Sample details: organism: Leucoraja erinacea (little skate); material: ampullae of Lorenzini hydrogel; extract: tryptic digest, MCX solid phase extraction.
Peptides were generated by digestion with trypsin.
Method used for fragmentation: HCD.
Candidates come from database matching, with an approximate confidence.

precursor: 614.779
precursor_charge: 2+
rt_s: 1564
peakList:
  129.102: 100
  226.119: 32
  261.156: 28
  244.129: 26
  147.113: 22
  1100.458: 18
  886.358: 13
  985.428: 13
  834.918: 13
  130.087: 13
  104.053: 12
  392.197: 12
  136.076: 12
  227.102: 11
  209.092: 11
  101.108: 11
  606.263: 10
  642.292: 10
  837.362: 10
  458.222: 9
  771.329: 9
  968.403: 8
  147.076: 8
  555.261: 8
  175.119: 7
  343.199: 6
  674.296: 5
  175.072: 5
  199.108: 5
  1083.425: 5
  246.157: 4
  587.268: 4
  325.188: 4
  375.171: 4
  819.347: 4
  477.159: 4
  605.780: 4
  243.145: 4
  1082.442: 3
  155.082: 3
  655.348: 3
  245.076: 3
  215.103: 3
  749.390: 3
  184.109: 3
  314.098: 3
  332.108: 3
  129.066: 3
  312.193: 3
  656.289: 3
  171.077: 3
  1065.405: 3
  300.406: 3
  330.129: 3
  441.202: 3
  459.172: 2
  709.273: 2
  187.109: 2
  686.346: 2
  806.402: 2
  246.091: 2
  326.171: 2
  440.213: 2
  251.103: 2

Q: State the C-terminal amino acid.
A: K (lysine).

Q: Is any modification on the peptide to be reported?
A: Yes, it is modified: oxidation on M8.

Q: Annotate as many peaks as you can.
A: 101.108 a1, 104.053 imm M, 129.102 y1-18, 130.087 y1-17, 136.076 imm Y, 147.113 y1, 187.109 DV-28 internal, 215.103 DV internal, 226.119 b2-18, 227.102 b2-17, 243.145 y2-18, 244.129 b2, 245.076 DE internal, 261.156 y2, 325.188 b3-18, 326.171 b3-17, 330.129 DVD internal, 343.199 b3, 440.213 b4-18, 441.202 b4-17, 458.222 b4, 459.172 DVDE internal, 587.268 b5, 605.780 p-18(2+), 606.263 p-17(2+), 642.292 y5, 771.329 y6, 886.358 y7, 968.403 b8, 985.428 y8, 1082.442 b9, 1083.425 y9-17, 1100.458 y9

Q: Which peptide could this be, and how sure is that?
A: KDVDEAYM(+15.99)NK
Confidence: 99%
Other contenders: none

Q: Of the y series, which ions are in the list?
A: y1, y2, y5, y6, y7, y8 and y9.

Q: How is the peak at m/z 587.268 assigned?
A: At m/z 587.268 the ion is b5, which denotes the first 5 residues (KDVDE), charge 1+.

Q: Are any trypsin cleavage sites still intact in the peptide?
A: The count is 1, after K1.

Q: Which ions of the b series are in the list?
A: b2, b3, b4, b5, b8 and b9.